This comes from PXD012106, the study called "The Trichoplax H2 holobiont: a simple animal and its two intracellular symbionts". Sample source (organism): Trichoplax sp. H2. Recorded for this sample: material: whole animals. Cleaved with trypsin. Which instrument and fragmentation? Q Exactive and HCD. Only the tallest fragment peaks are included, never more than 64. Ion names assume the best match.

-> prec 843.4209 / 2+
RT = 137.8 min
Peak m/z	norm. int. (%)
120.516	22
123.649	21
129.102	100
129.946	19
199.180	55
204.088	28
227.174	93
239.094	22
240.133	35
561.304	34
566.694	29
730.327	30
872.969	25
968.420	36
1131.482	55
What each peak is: y5 561.30; y8 968.42; y9 1131.48; y12++ 730.33; b2 227.17; a2 199.18
Candidate sequences:
1) LLAEKYEYDVSEAR	90%
Chemical formula: C75H116N18O26
Calculated monoisotopic mass: 1684.8308 Da
Error: -2.1 ppm
Source protein: Tr-type G domain-containing protein (TRIADDRAFT_37398, B3RSP1)
Neutral mass: 1684.827 Da